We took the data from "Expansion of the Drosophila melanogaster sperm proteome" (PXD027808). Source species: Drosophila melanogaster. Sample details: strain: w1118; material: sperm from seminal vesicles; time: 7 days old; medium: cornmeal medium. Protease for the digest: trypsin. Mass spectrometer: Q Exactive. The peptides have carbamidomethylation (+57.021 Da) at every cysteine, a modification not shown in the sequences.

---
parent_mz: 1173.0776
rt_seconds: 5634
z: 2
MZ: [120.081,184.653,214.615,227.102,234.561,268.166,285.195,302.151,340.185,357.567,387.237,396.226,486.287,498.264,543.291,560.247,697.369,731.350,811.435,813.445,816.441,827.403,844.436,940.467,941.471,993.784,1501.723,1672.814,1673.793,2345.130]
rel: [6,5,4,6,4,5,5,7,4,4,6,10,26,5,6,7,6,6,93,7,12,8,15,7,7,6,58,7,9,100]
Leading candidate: FPGLQMGLPTFTDEPPMPELK, probability 0.90
Modifications: none
Molecular formula: C108H165N23O31S2
Matched intensity: 61%
Backbone bonds with an ion: 7 of 20
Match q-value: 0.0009
From protein: MIP05510p (CG12973, Q9VP43)
Measured neutral mass: 2344.141 Da
Assigned peaks:
486.29,y4
811.44,y7
940.47,y8
1501.72,y13
302.15,b3
543.29,b5
731.35,b7
844.44,b8
827.40,b8-NH3
816.44,a8
227.10,internal-EP
268.17,internal-PGL
340.19,internal-PEL
396.23,internal-PGLQ
120.08,Imm-F
941.47,y8 13C